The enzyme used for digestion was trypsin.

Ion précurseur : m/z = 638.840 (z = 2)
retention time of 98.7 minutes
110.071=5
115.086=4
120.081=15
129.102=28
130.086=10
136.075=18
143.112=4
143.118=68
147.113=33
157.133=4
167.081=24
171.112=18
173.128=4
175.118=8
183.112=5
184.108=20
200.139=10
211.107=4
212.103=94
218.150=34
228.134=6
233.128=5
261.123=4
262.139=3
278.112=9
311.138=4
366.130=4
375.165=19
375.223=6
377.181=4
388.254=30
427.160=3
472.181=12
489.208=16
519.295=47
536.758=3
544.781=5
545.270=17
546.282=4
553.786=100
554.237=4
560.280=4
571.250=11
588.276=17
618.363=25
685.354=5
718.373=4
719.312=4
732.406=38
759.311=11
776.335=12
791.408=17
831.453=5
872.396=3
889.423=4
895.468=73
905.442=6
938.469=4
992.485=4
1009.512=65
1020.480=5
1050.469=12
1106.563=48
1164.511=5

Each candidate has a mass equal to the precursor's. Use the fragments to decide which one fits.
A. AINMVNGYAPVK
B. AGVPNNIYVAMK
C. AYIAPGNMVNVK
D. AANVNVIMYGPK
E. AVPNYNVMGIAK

AVPNYNVMGIAK, listed as E.

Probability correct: 99%
Explained peaks: y(1) 147.113; y(2) 218.150; y(4) 388.254; y(5) 519.295; y(6) 618.363; y(7) 732.406; y(8) 895.468; y(9) 1009.512; y(10) 1106.563; y(10)++ 553.786; b(2) 171.112; b(5) 545.270; b(8) 889.423; y(1)-H2O 129.102; y(1)-NH3 130.086; y(2)-H2O 200.139; y(9)-NH3 992.485; b(8)-NH3 872.396; a(2) 143.118; internal-PN-CO 184.108; internal-PN 212.103; internal-NY 278.112; internal-PNY 375.165; internal-YNV 377.181; internal-PNYN 489.208; internal-PNYNV 588.276; internal-PNYNVM 719.312; Imm-Y 136.075